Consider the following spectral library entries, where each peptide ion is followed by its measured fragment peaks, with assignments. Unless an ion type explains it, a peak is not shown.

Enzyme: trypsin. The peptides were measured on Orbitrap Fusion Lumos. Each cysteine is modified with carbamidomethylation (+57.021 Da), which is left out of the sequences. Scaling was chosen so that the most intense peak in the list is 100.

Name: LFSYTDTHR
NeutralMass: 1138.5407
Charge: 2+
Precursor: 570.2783
mzs: [120.0808,136.0757,175.1192,233.1654,261.1592,413.2262,629.3054,792.3632,861.3834,879.3954,1026.4624]
intensities: [32,14,15,34,13,20,29,26,14,100,20]
ion: ["F immonium","Y immonium","y1","a2","b2","y3","y5","y6","y7-H2O","y7","y8"]
Est. probability: 0.99

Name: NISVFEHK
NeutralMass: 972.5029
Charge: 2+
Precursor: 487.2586
mzs: [110.0715,120.0808,129.1022,147.1129,159.1133,187.1081,200.1398,211.1084,228.1347,249.0988,266.1619,267.1094,277.1194,284.1727,297.1566,334.1772,395.2054,413.2155,414.1786,542.2725,560.2838,659.3536,728.3735,746.3849]
intensities: [13,4,8,6,4,3,100,3,15,3,16,7,4,34,5,4,8,6,8,4,24,16,10,86]
ion: ["H immonium","F immonium","y1-H2O","y1","int. SV-CO","int. SV","a2","b2-NH3","b2","int. EH-H2O","y2-H2O","int. EH","int. FE","y2","b3-H2O","int. SVF","y3-H2O","y3","int. FEH","y4-H2O","y4","y5","y6-H2O","y6"]
Est. probability: 0.99